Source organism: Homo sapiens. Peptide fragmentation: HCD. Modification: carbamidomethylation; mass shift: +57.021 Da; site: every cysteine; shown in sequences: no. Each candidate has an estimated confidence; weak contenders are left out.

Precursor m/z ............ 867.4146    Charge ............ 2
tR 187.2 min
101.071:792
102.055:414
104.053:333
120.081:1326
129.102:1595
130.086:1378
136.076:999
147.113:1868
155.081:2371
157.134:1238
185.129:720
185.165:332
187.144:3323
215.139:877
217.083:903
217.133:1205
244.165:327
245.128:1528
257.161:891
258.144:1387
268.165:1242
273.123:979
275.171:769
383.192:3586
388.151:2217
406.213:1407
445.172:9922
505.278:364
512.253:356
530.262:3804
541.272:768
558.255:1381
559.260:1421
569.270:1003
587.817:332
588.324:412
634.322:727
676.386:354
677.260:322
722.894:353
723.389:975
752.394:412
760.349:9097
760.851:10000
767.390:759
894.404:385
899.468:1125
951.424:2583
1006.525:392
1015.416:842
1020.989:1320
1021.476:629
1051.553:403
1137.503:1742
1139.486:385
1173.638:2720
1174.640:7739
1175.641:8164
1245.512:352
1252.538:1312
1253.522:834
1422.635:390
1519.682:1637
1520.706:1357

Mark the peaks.
147.113 is y1 +K; 275.171 is y2 +Q; 406.213 is y3 +M; 505.278 is y4 +V; 634.322 is y5 +E; 894.404 is y7 +ME; 951.424 is y8 +G; 1137.503 is y9 +W; 1252.538 is y10 +D; 1422.635 is y12 +GL; 1519.682 is y13 +P; 760.349 is y13(2+); 215.139 is b2 +TI; 129.102 is y1-H2O; 130.086 is y1-NH3; 257.161 is y2-H2O; 258.144 is y2-NH3; 187.144 is a2; 268.165 is int. IPG; 383.192 is int. PGLD; 569.270 is int. PGLDW; 101.071 is immonium Q; 102.055 is immonium E; 104.053 is immonium M; 760.851 is y13(2+) 13C

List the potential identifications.
TIPGLDWGMEEVMQK (confidence 99%)

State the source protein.
pre-mRNA 3' end processing protein WDR33 (WDR33, Q9C0J8), residues 470 to 484.

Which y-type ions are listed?
y1, y2, y3, y4, y5, y7, y8, y9, y10, y12 and y13.